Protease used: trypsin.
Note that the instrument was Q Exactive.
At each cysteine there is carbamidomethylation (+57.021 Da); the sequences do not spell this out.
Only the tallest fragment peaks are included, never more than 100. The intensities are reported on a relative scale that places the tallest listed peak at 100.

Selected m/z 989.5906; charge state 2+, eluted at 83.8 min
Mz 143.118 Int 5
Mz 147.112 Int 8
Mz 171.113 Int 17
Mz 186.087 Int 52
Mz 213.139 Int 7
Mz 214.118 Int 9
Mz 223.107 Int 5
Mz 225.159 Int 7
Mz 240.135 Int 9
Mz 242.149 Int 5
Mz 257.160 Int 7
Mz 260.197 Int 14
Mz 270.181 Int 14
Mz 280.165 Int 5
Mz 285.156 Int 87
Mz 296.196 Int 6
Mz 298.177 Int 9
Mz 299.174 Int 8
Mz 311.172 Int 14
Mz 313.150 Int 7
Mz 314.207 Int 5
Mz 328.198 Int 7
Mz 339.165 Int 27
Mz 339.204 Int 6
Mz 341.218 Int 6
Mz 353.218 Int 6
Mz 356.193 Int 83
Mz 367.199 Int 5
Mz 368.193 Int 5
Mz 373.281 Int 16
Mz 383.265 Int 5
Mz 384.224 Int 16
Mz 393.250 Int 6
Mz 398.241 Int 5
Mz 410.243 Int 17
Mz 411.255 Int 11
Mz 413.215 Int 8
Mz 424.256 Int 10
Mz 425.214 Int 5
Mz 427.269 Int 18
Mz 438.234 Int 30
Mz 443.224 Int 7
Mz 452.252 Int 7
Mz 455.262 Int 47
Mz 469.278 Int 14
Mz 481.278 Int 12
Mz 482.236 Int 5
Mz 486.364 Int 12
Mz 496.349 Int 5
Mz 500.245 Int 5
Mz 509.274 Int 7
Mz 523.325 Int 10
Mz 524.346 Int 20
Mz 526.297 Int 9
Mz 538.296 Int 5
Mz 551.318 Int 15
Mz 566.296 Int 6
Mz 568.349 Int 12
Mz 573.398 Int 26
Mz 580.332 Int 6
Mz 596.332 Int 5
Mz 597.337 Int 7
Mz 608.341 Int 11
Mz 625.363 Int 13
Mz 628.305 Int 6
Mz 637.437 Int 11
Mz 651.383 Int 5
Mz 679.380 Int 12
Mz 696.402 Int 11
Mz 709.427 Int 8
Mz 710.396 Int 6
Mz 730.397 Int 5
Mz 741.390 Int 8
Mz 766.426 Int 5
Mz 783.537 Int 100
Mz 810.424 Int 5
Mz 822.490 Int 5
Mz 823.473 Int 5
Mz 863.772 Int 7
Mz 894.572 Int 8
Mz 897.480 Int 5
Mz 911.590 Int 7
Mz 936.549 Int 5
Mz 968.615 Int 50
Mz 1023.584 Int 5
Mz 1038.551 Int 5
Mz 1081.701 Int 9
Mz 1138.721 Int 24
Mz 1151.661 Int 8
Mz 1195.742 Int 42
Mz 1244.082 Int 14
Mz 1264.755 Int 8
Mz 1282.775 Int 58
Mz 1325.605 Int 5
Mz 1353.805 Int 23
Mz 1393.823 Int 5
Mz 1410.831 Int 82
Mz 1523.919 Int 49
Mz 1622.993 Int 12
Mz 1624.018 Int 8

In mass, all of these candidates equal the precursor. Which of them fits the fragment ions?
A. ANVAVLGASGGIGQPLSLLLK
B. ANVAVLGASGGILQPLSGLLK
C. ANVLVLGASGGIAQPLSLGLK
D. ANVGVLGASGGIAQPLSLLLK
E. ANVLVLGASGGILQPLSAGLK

A
A count of matched b and y ions gives 24 for A, 20 for B, 5 for C, 9 for D and 5 for E.

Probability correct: 98%
Fragment annotation: int. VA-28 (143.118), y1 (147.112), int. VA (171.113), b2 (186.087), int. NV (214.118), int. LGA (242.149), a3 (257.160), y2 (260.197), int. VAV (270.181), int. PLS-18 (280.165), b3 (285.156), int. LSL-18 (296.196), int. PLS (298.177), int. IGQ (299.174), int. LSL (314.207), a4 (328.198), b4-17 (339.165), int. QPL (339.204), int. AVLG (341.218), b4 (356.193), y3 (373.281), int. VAVL (383.265), int. NVAV (384.224), a5 (427.269), b5-17 (438.234), b5 (455.262), y4 (486.364), int. PLSLL (524.346), b6-17 (551.318), b6 (568.349), y5 (573.398), b7-17 (608.341), b7 (625.363), b8-17 (679.380), b8 (696.402), y7 (783.537), y8-17 (894.572), b11 (897.480), y8 (911.590), y9 (968.615), y10 (1081.701), y11 (1138.721), y12 (1195.742), y13-18 (1264.755), y13 (1282.775), y14 (1353.805), y15 (1410.831), y16 (1523.919), y17 (1622.993)